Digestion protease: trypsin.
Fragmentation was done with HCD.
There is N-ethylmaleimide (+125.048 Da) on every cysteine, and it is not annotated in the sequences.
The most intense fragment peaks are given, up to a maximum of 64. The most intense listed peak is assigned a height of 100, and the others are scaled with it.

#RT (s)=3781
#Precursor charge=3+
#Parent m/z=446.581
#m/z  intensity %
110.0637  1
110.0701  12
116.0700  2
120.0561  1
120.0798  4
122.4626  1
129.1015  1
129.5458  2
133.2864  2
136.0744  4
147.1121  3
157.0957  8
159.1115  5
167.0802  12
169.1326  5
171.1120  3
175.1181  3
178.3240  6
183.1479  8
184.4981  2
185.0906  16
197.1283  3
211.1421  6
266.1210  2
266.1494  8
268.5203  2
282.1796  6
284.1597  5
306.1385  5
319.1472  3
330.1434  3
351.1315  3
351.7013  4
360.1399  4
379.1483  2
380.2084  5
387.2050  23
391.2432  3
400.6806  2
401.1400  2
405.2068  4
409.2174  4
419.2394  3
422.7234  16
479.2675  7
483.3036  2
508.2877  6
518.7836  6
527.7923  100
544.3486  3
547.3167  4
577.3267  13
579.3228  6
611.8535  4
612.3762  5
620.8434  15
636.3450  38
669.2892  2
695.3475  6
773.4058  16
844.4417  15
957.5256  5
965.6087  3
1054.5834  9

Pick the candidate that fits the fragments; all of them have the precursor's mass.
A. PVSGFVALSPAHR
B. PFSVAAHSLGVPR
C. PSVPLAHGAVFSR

Answer: C
Count of matched b and y ions: 6 for A, 3 for B and 19 for C.

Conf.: 99%
Fragment matches:
ion	m/z
Imm-H	110.07
Imm-F	120.08
a2	157.10
b2-H2O	167.08
int VP-CO	169.13
int AV	171.11
y1	175.12
int PL-CO	183.15
b2	185.09
int VP	197.13
int PL	211.14
b3-H2O	266.15
int PLA	282.18
b3	284.16
b7^2+	351.70
b8^2+	380.21
y7^2+	387.21
y3	409.22
int PLAH	419.24
y8^2+	422.72
y9^2+	479.27
y4	508.29
y10-H2O^2+	518.78
y10^2+	527.79
b6-H2O	547.32
y11^2+	577.33
y5	579.32
y12^2+	620.84
y6	636.35
y7	773.41
y8	844.44
y9	957.53
y10	1054.58